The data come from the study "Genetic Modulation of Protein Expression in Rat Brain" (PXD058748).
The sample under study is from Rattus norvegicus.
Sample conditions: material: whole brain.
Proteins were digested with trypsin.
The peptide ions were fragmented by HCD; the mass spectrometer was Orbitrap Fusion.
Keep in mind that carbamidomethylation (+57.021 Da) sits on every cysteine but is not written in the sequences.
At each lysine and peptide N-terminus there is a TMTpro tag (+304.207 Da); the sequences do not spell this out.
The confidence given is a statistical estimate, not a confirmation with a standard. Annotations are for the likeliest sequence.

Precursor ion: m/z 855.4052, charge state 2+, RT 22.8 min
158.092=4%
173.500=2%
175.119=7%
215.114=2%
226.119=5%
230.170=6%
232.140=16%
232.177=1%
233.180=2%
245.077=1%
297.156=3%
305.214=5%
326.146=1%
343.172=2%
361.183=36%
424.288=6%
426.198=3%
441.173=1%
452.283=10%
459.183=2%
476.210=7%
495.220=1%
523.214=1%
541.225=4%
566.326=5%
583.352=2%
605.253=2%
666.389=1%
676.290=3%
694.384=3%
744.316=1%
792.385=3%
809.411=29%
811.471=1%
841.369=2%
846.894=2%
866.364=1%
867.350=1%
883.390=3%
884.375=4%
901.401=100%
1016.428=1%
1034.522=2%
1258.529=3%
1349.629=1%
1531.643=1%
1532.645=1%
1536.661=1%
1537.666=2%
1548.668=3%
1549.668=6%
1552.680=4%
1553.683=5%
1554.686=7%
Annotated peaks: 175.119 y1 +R, 232.140 y2 +G, 361.183 y3 +E, 476.210 y4 +D, 605.253 y5 +E, 676.290 y6 +A, 901.401 y8 +PQ, 1016.428 y9 +D, 1258.529 y11 +NQ, 452.283 b1 +F, 566.326 b2 +N, 694.384 b3 +Q, 809.411 b4 +D, 1034.522 b6 +PQ, 1349.629 b9 +AED, 158.092 y1-NH3, 215.114 y2-NH3, 343.172 y3-H2O, 459.183 y4-NH3, 883.390 y8-H2O, 884.375 y8-NH3, 792.385 b4-NH3, 424.288 a1, 666.389 a3, 846.894 p-NH3²⁺, 226.119 PQ internal, 245.077 ED internal, 297.156 PQA internal, 426.198 PQAE internal, 541.225 PQAED internal, 305.214 tag ion
Proposed sequence: FNQDPQAEDEGR
Posterior probability: 99%
Modifications: only the fixed ones; Chemical formula: C65[13C]7H109N19[15N]2O27; Calculated mass: 1708.7977 Da; Error: -1.1 ppm; Share of listed intensity explained: 84%; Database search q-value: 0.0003; Neutral mass: 1708.796 Da; Order taken from the database: P5-Q6